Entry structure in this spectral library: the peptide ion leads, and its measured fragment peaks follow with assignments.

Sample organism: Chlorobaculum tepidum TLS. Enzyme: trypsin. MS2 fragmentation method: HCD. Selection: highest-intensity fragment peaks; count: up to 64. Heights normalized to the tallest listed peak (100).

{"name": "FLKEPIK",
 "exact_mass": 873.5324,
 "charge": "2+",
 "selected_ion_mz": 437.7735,
 "moz": [183.149, 185.128, 187.087, 193.097, 199.180, 200.139, 201.123, 204.134, 207.113, 211.144, 215.114, 215.139, 218.150, 221.092, 223.108, 225.098, 227.175, 229.130, 230.129, 232.140, 233.165, 235.082, 235.108, 236.066, 240.135, 242.186, 251.103, 253.093, 258.145, 261.159, 279.098, 288.203, 291.167, 294.182, 302.167, 317.194, 318.127, 318.659, 331.209, 334.151, 352.162, 357.250, 364.240, 381.214, 388.231, 402.198, 420.211, 454.194, 462.250, 468.282, 486.293, 500.288, 506.277, 518.298, 535.300, 539.331, 549.252, 592.316, 603.329, 614.388, 629.327, 648.327, 720.379, 727.472],
 "I": [15, 13, 7, 24, 23, 13, 10, 6, 30, 15, 7, 5, 39, 22, 12, 15, 6, 6, 5, 12, 63, 9, 8, 7, 7, 6, 6, 100, 7, 9, 9, 14, 10, 6, 6, 10, 5, 13, 17, 7, 31, 67, 6, 5, 25, 5, 6, 7, 38, 30, 18, 8, 7, 18, 9, 23, 7, 6, 11, 55, 6, 54, 6, 27],
 "ann": ["", "", "", "", "", "", "", "", "", "", "", "", "", "", "", "", "", "", "", "", "a2", "", "", "", "", "y2-H2O", "", "", "", "b2", "", "", "", "", "", "", "", "", "", "", "", "y3", "y6++", "", "", "", "", "", "", "y4-H2O", "y4", "b4-H2O", "", "b4", "", "", "", "", "", "y5", "", "", "", "y6"]}
Reliability: 0.90

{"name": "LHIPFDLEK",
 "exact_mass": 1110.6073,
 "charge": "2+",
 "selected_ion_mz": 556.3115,
 "moz": [183.112, 183.149, 185.164, 196.311, 201.123, 202.082, 207.141, 213.159, 213.302, 217.134, 223.155, 227.102, 229.118, 233.752, 234.123, 251.150, 257.399, 268.840, 276.155, 288.203, 360.155, 364.234, 367.163, 371.138, 389.239, 445.246, 473.239, 499.768, 504.266, 578.072, 602.282, 748.388, 861.473],
 "I": [10, 4, 6, 5, 4, 6, 4, 3, 4, 4, 30, 5, 6, 4, 27, 100, 4, 4, 7, 7, 20, 40, 5, 5, 10, 8, 14, 7, 9, 6, 11, 74, 36],
 "ann": ["", "", "", "", "internal DL-CO", "", "", "", "", "", "a2", "", "internal DL", "", "", "b2", "", "", "y2", "", "internal PFD", "b3", "", "", "y3", "", "internal IPFD", "y8++", "y4", "", "internal PFDLE", "y6", "y7"]}
Reliability: 0.99

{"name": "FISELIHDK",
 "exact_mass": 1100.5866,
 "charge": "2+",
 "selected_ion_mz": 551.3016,
 "moz": [188.308, 197.128, 199.180, 201.123, 203.103, 215.139, 217.082, 217.134, 229.118, 231.097, 233.165, 237.124, 245.115, 245.129, 253.080, 253.093, 261.160, 262.140, 271.103, 288.203, 294.181, 302.119, 321.864, 327.131, 330.166, 366.178, 371.013, 375.073, 381.189, 399.199, 403.184, 462.272, 492.231, 497.224, 500.574, 512.283, 514.267, 523.371, 580.310, 625.368, 629.305, 695.336, 754.406, 823.432, 841.368, 841.441, 889.424, 954.527, 983.459, 1080.493],
 "I": [3, 4, 3, 4, 4, 4, 8, 12, 3, 5, 90, 6, 3, 10, 3, 14, 13, 8, 4, 9, 9, 3, 3, 3, 9, 3, 3, 4, 5, 38, 4, 11, 7, 3, 4, 12, 4, 7, 10, 10, 4, 12, 6, 7, 2, 100, 5, 9, 6, 6],
 "ann": ["", "", "", "internal IS", "", "", "internal SE", "", "", "", "a2", "", "y2-NH3", "", "", "internal HD", "b2", "y2", "", "", "", "", "", "", "internal ISE", "internal IHD", "", "", "y3-H2O", "y3", "", "", "", "", "", "y4", "", "", "", "y5", "", "", "y6", "y7-H2O", "", "y7", "", "y8", "", ""]}
Reliability: 0.99

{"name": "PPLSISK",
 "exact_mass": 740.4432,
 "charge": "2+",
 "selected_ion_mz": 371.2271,
 "moz": [183.149, 195.112, 197.128, 198.124, 199.108, 199.180, 201.087, 201.123, 211.144, 215.139, 216.134, 227.175, 229.118, 234.144, 240.134, 249.160, 253.166, 260.197, 268.129, 268.978, 270.180, 271.177, 276.171, 277.155, 280.165, 284.991, 285.009, 288.155, 298.176, 299.062, 300.155, 303.020, 308.197, 313.191, 313.698, 322.702, 339.039, 347.207, 347.229, 355.070, 357.177, 365.255, 367.198, 373.080, 373.281, 377.219, 383.265, 393.249, 395.229, 401.287, 411.261, 416.250, 434.261, 456.244, 476.251, 480.318, 498.293, 516.314, 529.332, 536.344, 547.345, 629.398, 644.398, 671.153],
 "I": [33, 5, 7, 3, 4, 33, 5, 20, 27, 8, 10, 8, 9, 43, 3, 14, 3, 20, 4, 11, 4, 6, 7, 4, 35, 3, 100, 6, 46, 12, 4, 5, 9, 5, 3, 14, 3, 4, 10, 44, 9, 7, 3, 4, 5, 12, 7, 12, 18, 20, 5, 3, 29, 4, 4, 5, 3, 41, 3, 3, 16, 14, 33, 4],
 "ann": ["", "b2", "", "", "", "", "", "", "", "", "y2-H2O", "", "", "y2", "", "", "", "", "", "", "", "", "", "", "internal PLS-H2O", "", "", "internal SIS", "internal PLS", "", "", "", "b3", "", "y6-H2O++", "y6++", "", "", "y3", "", "", "", "", "", "", "b4-H2O", "", "", "b4", "", "internal PLSI", "y4-H2O", "y4", "", "", "", "internal PLSIS", "", "y5-H2O", "", "y5", "", "y6", ""]}
Reliability: 0.99